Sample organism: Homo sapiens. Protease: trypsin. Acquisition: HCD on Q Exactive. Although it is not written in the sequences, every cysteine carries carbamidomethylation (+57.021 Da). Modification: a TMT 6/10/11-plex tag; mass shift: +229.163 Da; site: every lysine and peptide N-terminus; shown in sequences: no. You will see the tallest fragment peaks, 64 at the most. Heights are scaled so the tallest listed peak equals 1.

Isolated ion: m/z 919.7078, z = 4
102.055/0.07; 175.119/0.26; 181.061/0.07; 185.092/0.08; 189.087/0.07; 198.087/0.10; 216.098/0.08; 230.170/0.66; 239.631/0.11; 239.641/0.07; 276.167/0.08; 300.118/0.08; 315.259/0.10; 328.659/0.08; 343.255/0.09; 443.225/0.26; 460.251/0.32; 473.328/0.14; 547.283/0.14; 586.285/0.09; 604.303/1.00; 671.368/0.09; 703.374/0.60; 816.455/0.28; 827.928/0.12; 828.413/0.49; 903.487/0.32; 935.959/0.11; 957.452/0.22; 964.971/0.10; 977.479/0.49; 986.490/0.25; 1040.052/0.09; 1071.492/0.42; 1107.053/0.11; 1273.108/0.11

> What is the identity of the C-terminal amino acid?
It is arginine (R).

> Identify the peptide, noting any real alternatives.
IY[Phospho]LEENPEKSETIQDTDTQSLVGSPSTR
ID confidence: 99%
Alternatives: -

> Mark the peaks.
imm(E) (102.055), y1 (175.119), int(SP) (185.092), int(ST) (189.087), int(QS-H2O) (198.087), int(QS) (216.098), cleaved tag (230.170), y2 (276.167), a1 (315.259), b1 (343.255), y4-NH3 (443.225), y4 (460.251), y5 (547.283), b2 (586.285), y6 (604.303), a3 (671.368), y7 (703.374), y8 (816.455), b9^2 (827.928), b4 (828.413), y9 (903.487), b11^2 (935.959), b5 (957.452), b12-H2O^2 (977.479), b12^2 (986.490), b6 (1071.492), b14^2 (1107.053)

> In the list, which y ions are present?
y1, y2, y4, y5, y6, y7, y8 and y9.

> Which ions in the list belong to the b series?
b1, b2, b4, b5, b6, b9, b11, b12 and b14.

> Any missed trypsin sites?
1 altogether: after K9.